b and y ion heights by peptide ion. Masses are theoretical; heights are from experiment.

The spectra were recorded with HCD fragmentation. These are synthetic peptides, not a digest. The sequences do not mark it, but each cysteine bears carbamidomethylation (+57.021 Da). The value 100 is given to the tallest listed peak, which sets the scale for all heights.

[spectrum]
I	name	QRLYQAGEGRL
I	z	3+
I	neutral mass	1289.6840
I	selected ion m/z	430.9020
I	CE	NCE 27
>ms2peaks
531.29 <100> = y5, 602.33 <78> = y6, 561.31 <57> = b4, 132.10 <54> = y1, 345.22 <28> = y3, 689.37 <26> = b5
474.27 <22> = y4, 345.19 <13> = b5 2+, 398.25 <13> = b3, 730.38 <7> = y7, 266.15 <6> = y5 2+, 285.17 <5> = b2
281.16 <5> = b4 2+

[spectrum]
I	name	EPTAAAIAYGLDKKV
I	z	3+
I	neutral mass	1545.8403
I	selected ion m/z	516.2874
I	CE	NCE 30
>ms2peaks
574.84 <100> = y11 2+, 539.32 <57> = y10 2+, 893.51 <46> = y8, 660.88 <45> = y13 2+, 610.36 <42> = y12 2+, 659.41 <38> = y6
822.47 <36> = y7, 503.80 <32> = y9 2+, 447.26 <26> = y8 2+, 374.28 <24> = y3, 411.74 <16> = y7 2+, 246.18 <14> = y2
1006.59 <11> = y9, 489.30 <8> = y4, 541.26 <7> = b6, 330.21 <6> = y6 2+, 118.09 <5> = y1, 1077.63 <4> = y10
654.35 <3> = b7, 1148.67 <3> = y11, 725.38 <2> = b8, 187.64 <2> = y3 2+, 709.41 <2> = y14 2+, 470.22 <1> = b5
227.10 <1> = b2, 715.39 <1> = b14 2+, 301.70 <1> = y5 2+

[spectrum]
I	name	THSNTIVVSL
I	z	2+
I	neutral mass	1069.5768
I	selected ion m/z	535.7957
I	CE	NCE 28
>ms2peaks
753.39 <100> = b7, 219.13 <98> = y2, 654.32 <54> = b6, 852.46 <43> = b8, 541.24 <20> = b5, 132.10 <20> = y1
377.20 <19> = b7 2+, 327.66 <14> = b6 2+, 318.20 <11> = y3, 239.11 <6> = b2, 939.49 <6> = b9, 470.25 <6> = b9 2+
426.73 <5> = b8 2+, 440.19 <3> = b4, 326.15 <2> = b3, 110.07 <1> = Imm-H, 417.27 <1> = y4, 271.12 <1> = b5 2+

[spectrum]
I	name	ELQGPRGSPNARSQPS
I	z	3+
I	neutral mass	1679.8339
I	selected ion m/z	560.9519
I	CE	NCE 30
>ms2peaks
655.83 <100> = y13 2+, 719.86 <93> = y14 2+, 203.10 <77> = y2, 739.88 <44> = b14 2+, 627.32 <17> = y12 2+, 428.72 <12> = y8 2+
243.13 <9> = b2, 856.43 <9> = y8, 645.33 <7> = y6, 759.37 <6> = y7, 675.85 <5> = b13 2+, 776.40 <4> = y15 2+
574.29 <4> = y5, 825.42 <4> = b8, 371.19 <3> = b3, 632.33 <2> = b12 2+, 1000.48 <1> = y10, 106.05 <1> = y1
578.79 <1> = y11 2+, 413.21 <1> = b8 2+, 788.40 <1> = b15 2+, 331.16 <1> = y3

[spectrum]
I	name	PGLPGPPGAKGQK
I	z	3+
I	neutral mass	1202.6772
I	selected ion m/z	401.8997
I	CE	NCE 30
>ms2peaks
155.08 <100> = b2, 422.24 <88> = b5, 685.40 <80> = y7, 468.77 <79> = y10 2+, 391.73 <73> = y8 2+, 147.11 <45> = y1
268.17 <33> = b3, 343.20 <20> = y7 2+, 420.24 <15> = y9 2+, 839.47 <12> = y9